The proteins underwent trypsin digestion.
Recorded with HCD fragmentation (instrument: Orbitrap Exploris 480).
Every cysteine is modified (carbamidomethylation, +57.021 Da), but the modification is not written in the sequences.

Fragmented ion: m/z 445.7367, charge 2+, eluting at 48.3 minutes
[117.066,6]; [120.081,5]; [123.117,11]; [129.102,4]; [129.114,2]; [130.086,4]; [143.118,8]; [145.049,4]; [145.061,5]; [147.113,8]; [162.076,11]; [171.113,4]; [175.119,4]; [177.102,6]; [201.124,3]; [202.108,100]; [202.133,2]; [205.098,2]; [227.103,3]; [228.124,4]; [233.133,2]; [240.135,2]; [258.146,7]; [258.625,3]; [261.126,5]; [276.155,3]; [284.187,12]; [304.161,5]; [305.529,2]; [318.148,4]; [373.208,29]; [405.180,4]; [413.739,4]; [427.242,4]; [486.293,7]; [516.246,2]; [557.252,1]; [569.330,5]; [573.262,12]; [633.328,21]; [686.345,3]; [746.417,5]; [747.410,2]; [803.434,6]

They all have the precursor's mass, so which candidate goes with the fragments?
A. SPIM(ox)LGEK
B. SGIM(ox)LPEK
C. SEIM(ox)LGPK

(B)

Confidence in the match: confident
Peak annotations: 147.113 -> y1 +K, 276.155 -> y2 +E, 373.208 -> y3 +P, 486.293 -> y4 +L, 633.328 -> y5 +M(ox), 746.417 -> y6 +I, 803.434 -> y7 +G, 145.061 -> b2 +SG, 258.146 -> b3 +I, 405.180 -> b4 +M(ox), 129.102 -> y1-H2O, 130.086 -> y1-NH3, 569.330 -> y5-CH4SO, 240.135 -> b3-H2O, 117.066 -> a2, 413.739 -> precursor-CH4SO++, 318.148 -> int. GIM(ox)